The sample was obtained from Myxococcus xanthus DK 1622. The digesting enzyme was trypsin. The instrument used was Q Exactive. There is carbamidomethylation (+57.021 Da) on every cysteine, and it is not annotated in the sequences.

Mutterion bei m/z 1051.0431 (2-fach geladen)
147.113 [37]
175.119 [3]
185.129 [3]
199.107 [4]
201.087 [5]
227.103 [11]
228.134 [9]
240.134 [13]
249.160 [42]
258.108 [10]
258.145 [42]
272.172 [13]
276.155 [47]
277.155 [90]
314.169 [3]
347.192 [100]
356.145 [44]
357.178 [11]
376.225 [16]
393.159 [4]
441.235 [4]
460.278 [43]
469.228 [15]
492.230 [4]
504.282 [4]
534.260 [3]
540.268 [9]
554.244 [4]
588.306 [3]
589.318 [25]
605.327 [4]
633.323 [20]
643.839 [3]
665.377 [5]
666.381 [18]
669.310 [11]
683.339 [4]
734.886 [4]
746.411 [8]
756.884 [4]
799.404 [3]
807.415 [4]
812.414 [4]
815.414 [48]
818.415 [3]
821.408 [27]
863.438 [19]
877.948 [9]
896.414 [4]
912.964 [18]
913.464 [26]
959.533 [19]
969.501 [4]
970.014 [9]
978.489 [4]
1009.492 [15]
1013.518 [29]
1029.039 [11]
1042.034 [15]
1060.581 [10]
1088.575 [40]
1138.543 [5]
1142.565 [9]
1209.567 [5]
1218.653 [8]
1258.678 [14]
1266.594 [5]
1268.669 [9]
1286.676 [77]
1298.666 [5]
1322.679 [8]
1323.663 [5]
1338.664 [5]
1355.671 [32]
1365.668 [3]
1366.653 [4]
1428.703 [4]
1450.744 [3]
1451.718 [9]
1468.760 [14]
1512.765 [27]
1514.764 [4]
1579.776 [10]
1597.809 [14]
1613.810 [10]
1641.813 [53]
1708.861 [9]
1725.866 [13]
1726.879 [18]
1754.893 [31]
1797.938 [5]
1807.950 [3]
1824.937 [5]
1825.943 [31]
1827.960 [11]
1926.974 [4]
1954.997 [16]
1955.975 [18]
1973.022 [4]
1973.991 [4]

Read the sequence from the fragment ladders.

Precursor neutral mass is 2100.072 Da (m/z 1051.0431, charge state 2+).

Beginning at water plus a proton (19.018), read the y ions from the C-terminus:
y1 147.113: +128.095 = K
y2 276.155: +129.042 = E
y3 347.192: +71.037 = A
y4 460.278: +113.086 = L/I
y5 589.318: +129.040 = E
y7 815.414: +226.096 = tentatively E + P, order unknown
y9 1013.518: +198.104 = tentatively P + T, order unknown
y10 1142.565: +129.047 = E
y11 1298.666: +156.101 = R
y12 1355.671: +57.005 = G
y13 1468.760: +113.089 = L/I
y14 1597.809: +129.049 = E
y15 1725.866: +128.057 = Q
y16 1824.937: +99.071 = V
Interval from the last y ion to the full peptide (MH+): 276.14 = tentatively L/I + Y, order unknown

The b ions, taken from the N-terminus, build up from a proton (1.007):
b2 277.155: +276.148 = tentatively L/I + Y, order unknown
b3 376.225: +99.070 = V
b4 504.282: +128.057 = Q
b5 633.323: +129.041 = E
b6 746.411: +113.088 = L/I
b8 959.533: +213.122 = tentatively G + R, or N + V, order unknown
b9 1088.575: +129.042 = E
b11 1286.676: +198.101 = tentatively P + T, order unknown
b13 1512.765: +226.089 = tentatively E + P, order unknown
b14 1641.813: +129.048 = E
b15 1754.893: +113.080 = L/I
b16 1825.943: +71.050 = A
b17 1954.997: +129.054 = E
Delta mass, final b ion to full peptide (MH+ minus water): 128.07 = K

Putting the steps together: <gap 276.148>VQELGRE<gap 198.101><gap 226.089>ELAEK. This is not a full sequence. Mass does not tell L from I, so L stands for either.

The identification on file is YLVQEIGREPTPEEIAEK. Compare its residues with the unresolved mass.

YL accounts for the 276.148 gap (calc. 276.147).
PT accounts for the 198.101 gap (calc. 198.100).
PE accounts for the 226.089 gap (calc. 226.095).
Calculated mass 2100.074 Da; observed 2100.072 Da.

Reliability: 99%
Explained peaks: y1 = 147.113; internal-IA = 185.129; internal-PT = 199.107; internal-AE = 201.087; internal-EP = 227.103; internal-VQ = 228.134; a2 = 249.160; internal-QE = 258.108; y2-H2O = 258.145; y2 = 276.155; b2 = 277.155; internal-EIA = 314.169; y3 = 347.192; internal-PEE = 356.145; internal-VQE = 357.178; b3 = 376.225; y4 = 460.278; internal-PEEI = 469.228; b4 = 504.282; internal-PEEIA = 540.268; internal-PTPEE = 554.244; y5 = 589.318; a5 = 605.327; b5 = 633.323; b11++ = 643.839; internal-PEEIAE = 669.310; y13++ = 734.886; b6 = 746.411; b13++ = 756.884; y14++ = 799.404; b14-H2O++ = 812.414; y7 = 815.414; b14++ = 821.408; y15++ = 863.438; b15++ = 877.948; y16++ = 912.964; b16++ = 913.464; b8 = 959.533; y17++ = 969.501; y9 = 1013.518; precursor-H2O++ = 1042.034; a9 = 1060.581; b9 = 1088.575; y10 = 1142.565; a11 = 1258.678; b11-H2O = 1268.669; b11 = 1286.676; y11 = 1298.666; y12-NH3 = 1338.664; y12 = 1355.671; y13-H2O = 1450.744; y13 = 1468.760; b13 = 1512.765; y14-H2O = 1579.776; y14 = 1597.809; a14 = 1613.810; b14 = 1641.813; y15 = 1725.866; y15 13C = 1726.879; b15 = 1754.893; a16 = 1797.938; y16 = 1824.937; b16 = 1825.943; a17 = 1926.974; b17 = 1954.997